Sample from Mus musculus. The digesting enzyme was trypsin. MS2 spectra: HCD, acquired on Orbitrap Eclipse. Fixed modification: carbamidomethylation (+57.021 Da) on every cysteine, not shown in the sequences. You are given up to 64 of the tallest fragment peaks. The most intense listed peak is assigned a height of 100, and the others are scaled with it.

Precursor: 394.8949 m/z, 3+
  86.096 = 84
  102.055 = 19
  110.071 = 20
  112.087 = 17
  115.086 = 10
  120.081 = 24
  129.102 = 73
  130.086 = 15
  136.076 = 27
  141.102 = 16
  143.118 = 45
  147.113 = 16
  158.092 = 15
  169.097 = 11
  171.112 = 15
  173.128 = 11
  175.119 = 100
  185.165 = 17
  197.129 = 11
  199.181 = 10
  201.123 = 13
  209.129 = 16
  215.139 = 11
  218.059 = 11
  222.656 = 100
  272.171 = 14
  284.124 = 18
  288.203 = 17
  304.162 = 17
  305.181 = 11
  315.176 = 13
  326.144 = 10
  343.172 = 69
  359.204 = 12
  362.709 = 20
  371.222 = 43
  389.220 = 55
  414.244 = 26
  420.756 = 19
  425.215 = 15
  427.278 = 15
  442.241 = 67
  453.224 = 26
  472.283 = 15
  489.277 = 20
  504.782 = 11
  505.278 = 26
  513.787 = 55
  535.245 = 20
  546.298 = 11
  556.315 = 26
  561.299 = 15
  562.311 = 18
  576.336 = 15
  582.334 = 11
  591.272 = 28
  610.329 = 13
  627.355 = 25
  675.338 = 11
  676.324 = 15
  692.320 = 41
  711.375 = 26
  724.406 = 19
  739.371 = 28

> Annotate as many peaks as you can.
175.119: y_1, 222.656: y_3++, 86.096: imm. L/I, 343.172: b_3, 442.241: b_4, 513.787: y_9++, 389.220: p-NH3+++, 371.222: y_6++, 739.371: b_7, 711.375: a_7, 505.278: y_9-NH3++, 556.315: y_4-NH3, 414.244: a_4, 627.355: y_5-NH3, 362.709: y_6-NH3++, 102.055: imm. E, 420.756: y_7++, 724.406: y_6-NH3, 112.087: imm. R-NH3, 141.102: internal PA-CO, 425.215: b_4-NH3, 427.278: y_3-NH3, 158.092: y_1-NH3, 315.176: a_3, 610.329: b_6, 197.129: internal VP, 582.334: a_6, 504.782: b_9++, 169.097: internal PA, 326.144: b_3-NH3

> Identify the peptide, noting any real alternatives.
RGEVPAELRR
Probability: 99%

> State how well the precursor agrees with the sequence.
The m/z calculates to 394.8949, so the error is 0.0 ppm.

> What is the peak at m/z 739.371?
Ion: b_7. m/z: 739.371. Corresponds to the first 7 residues (RGEVPAE), charge 1+.

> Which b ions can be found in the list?
b3, b4, b6, b7 and b9.

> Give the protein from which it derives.
NSFL1 cofactor p47 (Nsfl1c, Q9CZ44), residues 215 to 224.